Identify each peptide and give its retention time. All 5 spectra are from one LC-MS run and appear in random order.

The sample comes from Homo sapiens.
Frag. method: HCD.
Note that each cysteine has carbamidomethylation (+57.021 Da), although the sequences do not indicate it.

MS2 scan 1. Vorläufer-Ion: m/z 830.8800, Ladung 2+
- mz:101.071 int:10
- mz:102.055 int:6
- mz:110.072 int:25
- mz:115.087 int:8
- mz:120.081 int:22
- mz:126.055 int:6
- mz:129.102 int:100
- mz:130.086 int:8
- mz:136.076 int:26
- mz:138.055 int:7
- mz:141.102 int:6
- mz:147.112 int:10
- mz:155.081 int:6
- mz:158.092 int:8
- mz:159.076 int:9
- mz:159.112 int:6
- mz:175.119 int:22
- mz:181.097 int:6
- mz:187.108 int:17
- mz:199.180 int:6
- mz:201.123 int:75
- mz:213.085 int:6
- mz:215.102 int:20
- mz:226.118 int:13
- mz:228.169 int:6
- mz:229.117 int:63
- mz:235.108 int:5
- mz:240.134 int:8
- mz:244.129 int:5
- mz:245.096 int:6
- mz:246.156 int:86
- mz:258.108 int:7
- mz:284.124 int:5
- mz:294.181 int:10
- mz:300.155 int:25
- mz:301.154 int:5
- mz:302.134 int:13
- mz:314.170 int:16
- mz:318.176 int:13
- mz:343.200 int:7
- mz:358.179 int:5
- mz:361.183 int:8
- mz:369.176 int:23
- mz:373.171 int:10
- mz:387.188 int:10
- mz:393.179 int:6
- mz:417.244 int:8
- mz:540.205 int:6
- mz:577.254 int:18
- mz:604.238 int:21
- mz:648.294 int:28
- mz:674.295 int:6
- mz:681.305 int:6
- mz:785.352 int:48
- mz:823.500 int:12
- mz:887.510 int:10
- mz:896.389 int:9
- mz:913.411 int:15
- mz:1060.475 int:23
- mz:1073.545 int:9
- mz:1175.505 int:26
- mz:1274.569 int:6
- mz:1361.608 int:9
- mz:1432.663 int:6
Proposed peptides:
1) DLASVDFQHASEDAR (confident, 99%)
Peak annotations:
- mz:101.071 int:10 (imm(Q))
- mz:102.055 int:6 (imm(E))
- mz:110.072 int:25 (imm(H))
- mz:115.087 int:8 (unknown)
- mz:120.081 int:22 (imm(F))
- mz:126.055 int:6 (unknown)
- mz:129.102 int:100 (unknown)
- mz:130.086 int:8 (unknown)
- mz:136.076 int:26 (unknown)
- mz:138.055 int:7 (unknown)
- mz:141.102 int:6 (unknown)
- mz:147.112 int:10 (unknown)
- mz:155.081 int:6 (unknown)
- mz:158.092 int:8 (y1-NH3)
- mz:159.076 int:9 (int(AS))
- mz:159.112 int:6 (int(SV-CO))
- mz:175.119 int:22 (y1)
- mz:181.097 int:6 (unknown)
- mz:187.108 int:17 (int(SV))
- mz:199.180 int:6 (unknown)
- mz:201.123 int:75 (a2)
- mz:213.085 int:6 (unknown)
- mz:215.102 int:20 (int(VD))
- mz:226.118 int:13 (unknown)
- mz:228.169 int:6 (unknown)
- mz:229.117 int:63 (b2)
- mz:235.108 int:5 (unknown)
- mz:240.134 int:8 (unknown)
- mz:244.129 int:5 (unknown)
- mz:245.096 int:6 (unknown)
- mz:246.156 int:86 (y2)
- mz:258.108 int:7 (unknown)
- mz:284.124 int:5 (int(SVD-H2O))
- mz:294.181 int:10 (unknown)
- mz:300.155 int:25 (b3)
- mz:301.154 int:5 (unknown)
- mz:302.134 int:13 (int(SVD))
- mz:314.170 int:16 (unknown)
- mz:318.176 int:13 (unknown)
- mz:343.200 int:7 (unknown)
- mz:358.179 int:5 (unknown)
- mz:361.183 int:8 (y3)
- mz:369.176 int:23 (b4-H2O)
- mz:373.171 int:10 (int(ASVD))
- mz:387.188 int:10 (b4)
- mz:393.179 int:6 (y7(2+))
- mz:417.244 int:8 (unknown)
- mz:540.205 int:6 (unknown)
- mz:577.254 int:18 (y5)
- mz:604.238 int:21 (unknown)
- mz:648.294 int:28 (y6)
- mz:674.295 int:6 (unknown)
- mz:681.305 int:6 (y12(2+))
- mz:785.352 int:48 (y7)
- mz:823.500 int:12 (unknown)
- mz:887.510 int:10 (unknown)
- mz:896.389 int:9 (y8-NH3)
- mz:913.411 int:15 (y8)
- mz:1060.475 int:23 (y9)
- mz:1073.545 int:9 (unknown)
- mz:1175.505 int:26 (y10)
- mz:1274.569 int:6 (y11)
- mz:1361.608 int:9 (y12)
- mz:1432.663 int:6 (unknown)
RT (min): 65.6

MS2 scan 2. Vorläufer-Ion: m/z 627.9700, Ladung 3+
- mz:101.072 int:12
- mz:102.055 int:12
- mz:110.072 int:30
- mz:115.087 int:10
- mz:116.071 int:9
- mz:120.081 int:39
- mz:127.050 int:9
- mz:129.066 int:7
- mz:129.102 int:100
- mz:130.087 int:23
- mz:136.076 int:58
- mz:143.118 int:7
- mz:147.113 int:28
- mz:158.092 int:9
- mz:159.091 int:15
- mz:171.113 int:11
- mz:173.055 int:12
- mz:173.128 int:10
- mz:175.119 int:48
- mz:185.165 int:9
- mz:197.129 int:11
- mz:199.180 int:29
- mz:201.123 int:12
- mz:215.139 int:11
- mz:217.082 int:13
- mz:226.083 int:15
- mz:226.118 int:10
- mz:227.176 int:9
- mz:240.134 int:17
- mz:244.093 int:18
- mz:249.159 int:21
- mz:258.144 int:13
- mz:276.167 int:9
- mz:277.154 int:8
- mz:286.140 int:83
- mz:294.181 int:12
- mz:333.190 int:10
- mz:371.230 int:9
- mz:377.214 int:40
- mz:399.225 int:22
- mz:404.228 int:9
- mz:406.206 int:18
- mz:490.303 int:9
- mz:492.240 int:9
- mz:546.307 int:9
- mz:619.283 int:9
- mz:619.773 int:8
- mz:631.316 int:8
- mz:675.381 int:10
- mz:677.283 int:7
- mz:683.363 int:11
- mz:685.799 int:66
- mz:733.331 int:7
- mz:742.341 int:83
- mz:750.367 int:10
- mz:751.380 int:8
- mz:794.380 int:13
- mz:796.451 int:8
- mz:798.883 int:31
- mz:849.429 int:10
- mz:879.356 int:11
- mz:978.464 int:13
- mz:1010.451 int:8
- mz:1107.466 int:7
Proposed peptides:
1) GDIIIDGGNSEYRDTTR (confident, 99%)
Peak annotations:
- mz:101.072 int:12 (unknown)
- mz:102.055 int:12 (imm(E))
- mz:110.072 int:30 (unknown)
- mz:115.087 int:10 (unknown)
- mz:116.071 int:9 (unknown)
- mz:120.081 int:39 (unknown)
- mz:127.050 int:9 (unknown)
- mz:129.066 int:7 (unknown)
- mz:129.102 int:100 (unknown)
- mz:130.087 int:23 (unknown)
- mz:136.076 int:58 (imm(Y))
- mz:143.118 int:7 (unknown)
- mz:147.113 int:28 (unknown)
- mz:158.092 int:9 (y1-NH3)
- mz:159.091 int:15 (unknown)
- mz:171.113 int:11 (unknown)
- mz:173.055 int:12 (b2)
- mz:173.128 int:10 (unknown)
- mz:175.119 int:48 (y1)
- mz:185.165 int:9 (unknown)
- mz:197.129 int:11 (unknown)
- mz:199.180 int:29 (int(II-CO))
- mz:201.123 int:12 (unknown)
- mz:215.139 int:11 (unknown)
- mz:217.082 int:13 (int(SE))
- mz:226.083 int:15 (unknown)
- mz:226.118 int:10 (unknown)
- mz:227.176 int:9 (int(II))
- mz:240.134 int:17 (unknown)
- mz:244.093 int:18 (unknown)
- mz:249.159 int:21 (unknown)
- mz:258.144 int:13 (a3)
- mz:276.167 int:9 (y2)
- mz:277.154 int:8 (unknown)
- mz:286.140 int:83 (b3)
- mz:294.181 int:12 (unknown)
- mz:333.190 int:10 (unknown)
- mz:371.230 int:9 (a4)
- mz:377.214 int:40 (y3)
- mz:399.225 int:22 (b4)
- mz:404.228 int:9 (unknown)
- mz:406.206 int:18 (y6(2+))
- mz:490.303 int:9 (unknown)
- mz:492.240 int:9 (y4)
- mz:546.307 int:9 (unknown)
- mz:619.283 int:9 (y11-H2O(2+))
- mz:619.773 int:8 (y11-NH3(2+))
- mz:631.316 int:8 (y5-NH3)
- mz:675.381 int:10 (unknown)
- mz:677.283 int:7 (y12-NH3(2+))
- mz:683.363 int:11 (unknown)
- mz:685.799 int:66 (y12(2+))
- mz:733.331 int:7 (y13-H2O(2+))
- mz:742.341 int:83 (y13(2+))
- mz:750.367 int:10 (unknown)
- mz:751.380 int:8 (unknown)
- mz:794.380 int:13 (y6-NH3)
- mz:796.451 int:8 (unknown)
- mz:798.883 int:31 (y14(2+))
- mz:849.429 int:10 (unknown)
- mz:879.356 int:11 (unknown)
- mz:978.464 int:13 (unknown)
- mz:1010.451 int:8 (y8-NH3)
- mz:1107.466 int:7 (unknown)
RT (min): 44.0

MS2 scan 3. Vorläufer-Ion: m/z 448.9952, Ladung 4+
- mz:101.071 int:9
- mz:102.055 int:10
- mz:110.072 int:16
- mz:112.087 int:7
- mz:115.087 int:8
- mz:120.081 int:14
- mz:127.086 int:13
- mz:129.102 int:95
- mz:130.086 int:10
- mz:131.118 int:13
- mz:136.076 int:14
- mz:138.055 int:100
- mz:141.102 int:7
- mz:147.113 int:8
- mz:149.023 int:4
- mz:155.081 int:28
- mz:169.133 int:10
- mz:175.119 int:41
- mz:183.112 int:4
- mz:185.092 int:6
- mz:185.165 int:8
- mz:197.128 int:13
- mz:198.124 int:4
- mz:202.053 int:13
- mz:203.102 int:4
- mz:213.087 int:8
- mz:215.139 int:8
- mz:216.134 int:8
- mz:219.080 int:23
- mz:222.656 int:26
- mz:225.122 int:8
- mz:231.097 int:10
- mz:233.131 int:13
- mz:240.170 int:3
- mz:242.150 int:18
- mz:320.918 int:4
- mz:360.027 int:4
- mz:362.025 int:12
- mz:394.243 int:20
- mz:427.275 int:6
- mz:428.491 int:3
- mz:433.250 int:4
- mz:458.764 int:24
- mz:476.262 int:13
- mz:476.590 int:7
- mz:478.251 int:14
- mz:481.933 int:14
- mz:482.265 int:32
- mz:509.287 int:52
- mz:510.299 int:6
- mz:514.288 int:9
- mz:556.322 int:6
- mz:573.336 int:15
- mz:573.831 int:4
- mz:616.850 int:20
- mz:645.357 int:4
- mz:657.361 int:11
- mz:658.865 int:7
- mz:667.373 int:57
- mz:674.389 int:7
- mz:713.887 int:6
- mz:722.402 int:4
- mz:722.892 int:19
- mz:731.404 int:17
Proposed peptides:
1) AM[Oxidation]IQTSKTEITELRR (confident, 99%)
Peak annotations:
- mz:101.071 int:9 (imm(Q))
- mz:102.055 int:10 (imm(E))
- mz:110.072 int:16 (unknown)
- mz:112.087 int:7 (imm(R-NH3))
- mz:115.087 int:8 (unknown)
- mz:120.081 int:14 (unknown)
- mz:127.086 int:13 (unknown)
- mz:129.102 int:95 (unknown)
- mz:130.086 int:10 (unknown)
- mz:131.118 int:13 (unknown)
- mz:136.076 int:14 (unknown)
- mz:138.055 int:100 (unknown)
- mz:141.102 int:7 (unknown)
- mz:147.113 int:8 (unknown)
- mz:149.023 int:4 (unknown)
- mz:155.081 int:28 (b2-CH4SO)
- mz:169.133 int:10 (unknown)
- mz:175.119 int:41 (y1)
- mz:183.112 int:4 (unknown)
- mz:185.092 int:6 (unknown)
- mz:185.165 int:8 (unknown)
- mz:197.128 int:13 (unknown)
- mz:198.124 int:4 (unknown)
- mz:202.053 int:13 (unknown)
- mz:203.102 int:4 (unknown)
- mz:213.087 int:8 (unknown)
- mz:215.139 int:8 (unknown)
- mz:216.134 int:8 (unknown)
- mz:219.080 int:23 (b2)
- mz:222.656 int:26 (y3(2+))
- mz:225.122 int:8 (unknown)
- mz:231.097 int:10 (unknown)
- mz:233.131 int:13 (unknown)
- mz:240.170 int:3 (unknown)
- mz:242.150 int:18 (unknown)
- mz:320.918 int:4 (unknown)
- mz:360.027 int:4 (unknown)
- mz:362.025 int:12 (unknown)
- mz:394.243 int:20 (y6(2+))
- mz:427.275 int:6 (y3-NH3)
- mz:428.491 int:3 (unknown)
- mz:433.250 int:4 (unknown)
- mz:458.764 int:24 (y7(2+))
- mz:476.262 int:13 (unknown)
- mz:476.590 int:7 (unknown)
- mz:478.251 int:14 (unknown)
- mz:481.933 int:14 (unknown)
- mz:482.265 int:32 (unknown)
- mz:509.287 int:52 (y8(2+))
- mz:510.299 int:6 (unknown)
- mz:514.288 int:9 (unknown)
- mz:556.322 int:6 (y4-NH3)
- mz:573.336 int:15 (unknown)
- mz:573.831 int:4 (unknown)
- mz:616.850 int:20 (y10(2+))
- mz:645.357 int:4 (unknown)
- mz:657.361 int:11 (y5-NH3)
- mz:658.865 int:7 (y11-NH3(2+))
- mz:667.373 int:57 (y11(2+))
- mz:674.389 int:7 (y5)
- mz:713.887 int:6 (unknown)
- mz:722.402 int:4 (y12-H2O(2+))
- mz:722.892 int:19 (y12-NH3(2+))
- mz:731.404 int:17 (y12(2+))
RT (min): 14.3

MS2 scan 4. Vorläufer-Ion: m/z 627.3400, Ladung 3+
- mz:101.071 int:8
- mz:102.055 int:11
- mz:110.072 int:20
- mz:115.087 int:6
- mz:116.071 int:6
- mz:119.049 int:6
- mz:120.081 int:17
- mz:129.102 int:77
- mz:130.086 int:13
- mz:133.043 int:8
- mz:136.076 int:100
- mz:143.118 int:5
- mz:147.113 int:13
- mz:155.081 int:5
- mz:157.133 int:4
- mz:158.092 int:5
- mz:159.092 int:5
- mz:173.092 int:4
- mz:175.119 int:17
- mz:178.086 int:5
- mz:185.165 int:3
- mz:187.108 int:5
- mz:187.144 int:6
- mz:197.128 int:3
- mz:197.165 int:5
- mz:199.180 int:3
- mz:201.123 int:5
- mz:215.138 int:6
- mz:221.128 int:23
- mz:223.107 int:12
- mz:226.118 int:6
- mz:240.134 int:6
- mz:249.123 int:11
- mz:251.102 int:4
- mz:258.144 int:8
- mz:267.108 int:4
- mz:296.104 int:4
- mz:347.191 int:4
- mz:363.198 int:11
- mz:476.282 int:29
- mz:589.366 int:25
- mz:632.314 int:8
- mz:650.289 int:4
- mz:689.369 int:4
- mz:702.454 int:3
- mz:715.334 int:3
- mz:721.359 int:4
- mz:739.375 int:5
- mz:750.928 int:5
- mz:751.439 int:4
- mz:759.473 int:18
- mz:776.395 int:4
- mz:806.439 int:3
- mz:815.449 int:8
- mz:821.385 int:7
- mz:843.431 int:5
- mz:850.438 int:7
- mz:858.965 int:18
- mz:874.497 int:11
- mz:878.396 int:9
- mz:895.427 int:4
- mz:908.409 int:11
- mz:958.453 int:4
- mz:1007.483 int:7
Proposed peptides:
1) YSENRVEKDGLILTSR (probable, 90%)
Peak annotations:
- mz:101.071 int:8 (unknown)
- mz:102.055 int:11 (imm(E))
- mz:110.072 int:20 (unknown)
- mz:115.087 int:6 (unknown)
- mz:116.071 int:6 (unknown)
- mz:119.049 int:6 (unknown)
- mz:120.081 int:17 (unknown)
- mz:129.102 int:77 (unknown)
- mz:130.086 int:13 (unknown)
- mz:133.043 int:8 (unknown)
- mz:136.076 int:100 (imm(Y))
- mz:143.118 int:5 (unknown)
- mz:147.113 int:13 (unknown)
- mz:155.081 int:5 (unknown)
- mz:157.133 int:4 (unknown)
- mz:158.092 int:5 (y1-NH3)
- mz:159.092 int:5 (unknown)
- mz:173.092 int:4 (unknown)
- mz:175.119 int:17 (y1)
- mz:178.086 int:5 (unknown)
- mz:185.165 int:3 (unknown)
- mz:187.108 int:5 (unknown)
- mz:187.144 int:6 (int(LT-CO))
- mz:197.128 int:3 (int(LT-H2O))
- mz:197.165 int:5 (unknown)
- mz:199.180 int:3 (unknown)
- mz:201.123 int:5 (unknown)
- mz:215.138 int:6 (int(LT))
- mz:221.128 int:23 (unknown)
- mz:223.107 int:12 (a2)
- mz:226.118 int:6 (unknown)
- mz:240.134 int:6 (int(EK-H2O))
- mz:249.123 int:11 (unknown)
- mz:251.102 int:4 (b2)
- mz:258.144 int:8 (int(EK))
- mz:267.108 int:4 (unknown)
- mz:296.104 int:4 (unknown)
- mz:347.191 int:4 (unknown)
- mz:363.198 int:11 (y3)
- mz:476.282 int:29 (y4)
- mz:589.366 int:25 (y5)
- mz:632.314 int:8 (unknown)
- mz:650.289 int:4 (b5)
- mz:689.369 int:4 (unknown)
- mz:702.454 int:3 (y6)
- mz:715.334 int:3 (unknown)
- mz:721.359 int:4 (unknown)
- mz:739.375 int:5 (unknown)
- mz:750.928 int:5 (y13(2+))
- mz:751.439 int:4 (unknown)
- mz:759.473 int:18 (y7)
- mz:776.395 int:4 (unknown)
- mz:806.439 int:3 (y14-H2O(2+))
- mz:815.449 int:8 (y14(2+))
- mz:821.385 int:7 (unknown)
- mz:843.431 int:5 (unknown)
- mz:850.438 int:7 (unknown)
- mz:858.965 int:18 (y15(2+))
- mz:874.497 int:11 (y8)
- mz:878.396 int:9 (b7)
- mz:895.427 int:4 (unknown)
- mz:908.409 int:11 (unknown)
- mz:958.453 int:4 (unknown)
- mz:1007.483 int:7 (unknown)
RT (min): 35.1

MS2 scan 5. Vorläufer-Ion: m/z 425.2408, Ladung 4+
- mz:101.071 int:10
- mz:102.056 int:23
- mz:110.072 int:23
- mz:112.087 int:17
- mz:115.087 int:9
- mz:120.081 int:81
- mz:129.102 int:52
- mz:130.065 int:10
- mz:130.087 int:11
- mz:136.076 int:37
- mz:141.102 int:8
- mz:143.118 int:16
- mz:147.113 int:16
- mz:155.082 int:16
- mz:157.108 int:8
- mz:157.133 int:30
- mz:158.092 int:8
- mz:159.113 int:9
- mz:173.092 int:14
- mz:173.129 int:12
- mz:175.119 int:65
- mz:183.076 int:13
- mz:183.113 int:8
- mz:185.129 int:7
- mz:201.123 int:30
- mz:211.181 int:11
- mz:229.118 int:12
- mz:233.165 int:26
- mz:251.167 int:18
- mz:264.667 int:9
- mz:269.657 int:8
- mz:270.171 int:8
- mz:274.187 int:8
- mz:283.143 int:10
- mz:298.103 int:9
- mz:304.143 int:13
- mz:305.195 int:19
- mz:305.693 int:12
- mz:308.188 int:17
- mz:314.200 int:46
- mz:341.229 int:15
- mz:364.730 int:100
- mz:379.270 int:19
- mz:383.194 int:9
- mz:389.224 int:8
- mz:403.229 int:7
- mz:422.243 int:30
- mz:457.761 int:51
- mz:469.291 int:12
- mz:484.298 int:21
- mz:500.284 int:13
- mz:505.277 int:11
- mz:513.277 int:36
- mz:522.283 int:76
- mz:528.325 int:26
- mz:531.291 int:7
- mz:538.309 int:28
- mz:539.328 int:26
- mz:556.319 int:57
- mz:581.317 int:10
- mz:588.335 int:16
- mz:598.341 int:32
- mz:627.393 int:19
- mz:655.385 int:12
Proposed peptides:
1) ALRQSVEADINGLRR (confident, 99%)
Peak annotations:
- mz:101.071 int:10 (imm(Q))
- mz:102.056 int:23 (imm(E))
- mz:110.072 int:23 (unknown)
- mz:112.087 int:17 (imm(R-NH3))
- mz:115.087 int:9 (unknown)
- mz:120.081 int:81 (unknown)
- mz:129.102 int:52 (unknown)
- mz:130.065 int:10 (unknown)
- mz:130.087 int:11 (unknown)
- mz:136.076 int:37 (unknown)
- mz:141.102 int:8 (unknown)
- mz:143.118 int:16 (unknown)
- mz:147.113 int:16 (unknown)
- mz:155.082 int:16 (unknown)
- mz:157.108 int:8 (y1-H2O)
- mz:157.133 int:30 (a2)
- mz:158.092 int:8 (y1-NH3)
- mz:159.113 int:9 (unknown)
- mz:173.092 int:14 (unknown)
- mz:173.129 int:12 (unknown)
- mz:175.119 int:65 (y1)
- mz:183.076 int:13 (unknown)
- mz:183.113 int:8 (unknown)
- mz:185.129 int:7 (b2)
- mz:201.123 int:30 (int(VE-CO))
- mz:211.181 int:11 (unknown)
- mz:229.118 int:12 (int(VE))
- mz:233.165 int:26 (unknown)
- mz:251.167 int:18 (y4(2+))
- mz:264.667 int:9 (unknown)
- mz:269.657 int:8 (b5-H2O(2+))
- mz:270.171 int:8 (unknown)
- mz:274.187 int:8 (unknown)
- mz:283.143 int:10 (unknown)
- mz:298.103 int:9 (unknown)
- mz:304.143 int:13 (unknown)
- mz:305.195 int:19 (unknown)
- mz:305.693 int:12 (unknown)
- mz:308.188 int:17 (y5(2+))
- mz:314.200 int:46 (unknown)
- mz:341.229 int:15 (b3)
- mz:364.730 int:100 (y6(2+))
- mz:379.270 int:19 (unknown)
- mz:383.194 int:9 (unknown)
- mz:389.224 int:8 (unknown)
- mz:403.229 int:7 (unknown)
- mz:422.243 int:30 (y7(2+))
- mz:457.761 int:51 (y8(2+))
- mz:469.291 int:12 (b4)
- mz:484.298 int:21 (y4-NH3)
- mz:500.284 int:13 (unknown)
- mz:505.277 int:11 (y13(3+))
- mz:513.277 int:36 (y9-H2O(2+))
- mz:522.283 int:76 (y9(2+))
- mz:528.325 int:26 (a5)
- mz:531.291 int:7 (unknown)
- mz:538.309 int:28 (b5-H2O)
- mz:539.328 int:26 (unknown)
- mz:556.319 int:57 (b5)
- mz:581.317 int:10 (unknown)
- mz:588.335 int:16 (unknown)
- mz:598.341 int:32 (y5-NH3)
- mz:627.393 int:19 (a6)
- mz:655.385 int:12 (b6)
RT (min): 51.6